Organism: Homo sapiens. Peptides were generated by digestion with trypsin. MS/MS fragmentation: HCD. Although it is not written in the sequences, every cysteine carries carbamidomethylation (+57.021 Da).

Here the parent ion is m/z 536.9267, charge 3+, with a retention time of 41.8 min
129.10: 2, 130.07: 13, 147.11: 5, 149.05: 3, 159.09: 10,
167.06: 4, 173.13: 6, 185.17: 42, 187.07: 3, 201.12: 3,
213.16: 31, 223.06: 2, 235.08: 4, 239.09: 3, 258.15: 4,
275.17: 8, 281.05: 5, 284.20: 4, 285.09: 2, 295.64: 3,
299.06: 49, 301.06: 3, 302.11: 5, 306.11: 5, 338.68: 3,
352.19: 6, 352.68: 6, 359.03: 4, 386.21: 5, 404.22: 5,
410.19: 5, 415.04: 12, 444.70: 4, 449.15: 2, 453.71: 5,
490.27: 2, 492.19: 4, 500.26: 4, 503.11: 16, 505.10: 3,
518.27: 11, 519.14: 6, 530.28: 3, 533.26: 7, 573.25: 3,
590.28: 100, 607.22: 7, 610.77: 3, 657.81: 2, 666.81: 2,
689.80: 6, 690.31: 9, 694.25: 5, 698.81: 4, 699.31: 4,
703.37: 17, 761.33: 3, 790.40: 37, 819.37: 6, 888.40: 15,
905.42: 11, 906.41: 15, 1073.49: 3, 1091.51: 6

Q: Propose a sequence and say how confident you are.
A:
  IVASM[Oxidation]WDSLGEEQK (confidence 99%)

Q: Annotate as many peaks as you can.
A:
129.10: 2 y1-H2O, 130.07: 13 ?, 147.11: 5 y1, 149.05: 3 ?, 159.09: 10 imm. W,
167.06: 4 ?, 173.13: 6 internal SL-CO, 185.17: 42 a2, 187.07: 3 internal GE, 201.12: 3 internal SL,
213.16: 31 b2, 223.06: 2 ?, 235.08: 4 internal SM[Oxidation], 239.09: 3 ?, 258.15: 4 y2-NH3,
275.17: 8 y2, 281.05: 5 ?, 284.20: 4 b3, 285.09: 2 ?, 295.64: 3 y5(2+),
299.06: 49 ?, 301.06: 3 ?, 302.11: 5 internal WD, 306.11: 5 internal ASM[Oxidation], 338.68: 3 ?,
352.19: 6 y6(2+), 352.68: 6 ?, 359.03: 4 ?, 386.21: 5 y3-H2O, 404.22: 5 y3,
410.19: 5 ?, 415.04: 12 ?, 444.70: 4 y8-NH3(2+), 449.15: 2 internal M[Oxidation]WD, 453.71: 5 ?,
490.27: 2 a5, 492.19: 4 internal ASM[Oxidation]W, 500.26: 4 b5-H2O, 503.11: 16 ?, 505.10: 3 ?,
518.27: 11 b5, 519.14: 6 ?, 530.28: 3 ?, 533.26: 7 y4, 573.25: 3 y5-NH3,
590.28: 100 y5, 607.22: 7 ?, 610.77: 3 y10-H2O(2+), 657.81: 2 ?, 666.81: 2 y12-CH4SO(2+),
689.80: 6 y12-H2O(2+), 690.31: 9 y12-H2O(2+) isotope, 694.25: 5 ?, 698.81: 4 y12(2+), 699.31: 4 y12(2+) isotope,
703.37: 17 y6, 761.33: 3 ?, 790.40: 37 y7, 819.37: 6 b7, 888.40: 15 b8-H2O,
905.42: 11 y8, 906.41: 15 b8, 1073.49: 3 y9-H2O, 1091.51: 6 y9